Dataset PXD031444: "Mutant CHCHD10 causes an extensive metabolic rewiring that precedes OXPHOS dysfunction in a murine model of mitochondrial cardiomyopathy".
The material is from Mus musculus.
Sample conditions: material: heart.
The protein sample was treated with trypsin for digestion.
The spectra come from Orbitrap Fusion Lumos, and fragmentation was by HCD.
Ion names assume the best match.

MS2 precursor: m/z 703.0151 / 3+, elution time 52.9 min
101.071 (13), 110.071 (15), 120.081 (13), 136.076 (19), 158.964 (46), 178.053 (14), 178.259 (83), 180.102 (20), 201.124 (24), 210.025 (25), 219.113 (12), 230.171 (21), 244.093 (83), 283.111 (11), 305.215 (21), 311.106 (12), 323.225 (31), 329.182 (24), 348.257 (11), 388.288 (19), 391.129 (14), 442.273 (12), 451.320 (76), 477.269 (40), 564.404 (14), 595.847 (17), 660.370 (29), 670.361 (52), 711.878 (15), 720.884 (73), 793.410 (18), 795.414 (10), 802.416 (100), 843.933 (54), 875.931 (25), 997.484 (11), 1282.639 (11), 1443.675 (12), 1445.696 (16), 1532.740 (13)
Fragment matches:
- 802.416: y10^2
- 244.093: b3
- 451.320: y1
- 720.884: y9^2
- 843.933: y11-CH4SO^2
- 670.361: y8^2
- 477.269: y4^2
- 875.931: y11^2
- 305.215: tag ion
- 136.076: Imm-Y
- 793.410: y10-H2O^2
- 711.878: y9-H2O^2
- 101.071: a2
- 311.106: int(M[Oxidation]Y)
- 283.111: int(M[Oxidation]Y-CO)
Sequence: GADIM[Oxidation]YTGTLDC[Carbamidomethyl]WRK[TMTpro] (prob. 0.99)
Modifications: oxidation on M5, carbamidomethylation on C12 and a TMTpro tag on K15 | Molecular formula: C85[13C]7H144N22[15N]2O28S2 | Monoisotopic mass: 2106.0199 Da | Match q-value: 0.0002 | Protein's organism: Mus musculus | Precursor neutral mass: 2106.023 Da | Stretches of unproven order: G1-D3, G8-D11, C12-R14